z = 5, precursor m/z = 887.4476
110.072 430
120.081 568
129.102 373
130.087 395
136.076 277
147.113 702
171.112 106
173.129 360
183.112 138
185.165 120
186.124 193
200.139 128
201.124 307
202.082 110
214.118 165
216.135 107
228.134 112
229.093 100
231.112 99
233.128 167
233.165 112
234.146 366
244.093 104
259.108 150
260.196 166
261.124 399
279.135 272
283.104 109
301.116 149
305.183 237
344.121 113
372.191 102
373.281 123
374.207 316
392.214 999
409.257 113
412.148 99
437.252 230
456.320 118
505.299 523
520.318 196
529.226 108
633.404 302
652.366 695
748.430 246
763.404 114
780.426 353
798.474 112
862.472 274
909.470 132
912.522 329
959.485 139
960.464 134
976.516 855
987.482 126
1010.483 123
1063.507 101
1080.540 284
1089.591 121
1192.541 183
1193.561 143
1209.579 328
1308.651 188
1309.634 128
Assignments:
147.113,y1 +K
260.196,y2 +I
373.281,y3 +L
520.318,y4 +M[+15.9949]
633.404,y5 +I
748.430,y6 +D
862.472,y7 +N
976.516,y8 +N
1089.591,y9 +L
171.112,b2 +LG
529.226,b5 +EDN
129.102,y1-H2O
130.087,y1-NH3
456.320,y4-CH4SO
798.474,y7-CH4SO
912.522,y8-CH4SO
959.485,y8-NH3
283.104,int. EGN-H2O
301.116,int. EGN
344.121,int. NND
374.207,int. SASK
437.252,int. SIVH
110.072,imm H
120.081,imm F
136.076,imm Y
Candidates:
1) LGEDNINVVEGNEQFISASKSIVHPSYNSNTLNNDIM[+15.9949]LIK (90%)
PTMs: oxidation on M37; Chemical formula: C191H306N52O67S; Error: +3.6 ppm; Matched intensity: 44%; Cleavages seen: 11 of 39; Species: Bos taurus; Observed mass: 4432.202 Da

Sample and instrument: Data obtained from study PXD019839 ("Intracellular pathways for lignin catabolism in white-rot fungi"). Species listed for the study: Trametes versicolor and Gelatoporia subvermispora. Digestion was done with trypsin. MS instrument: Q Exactive.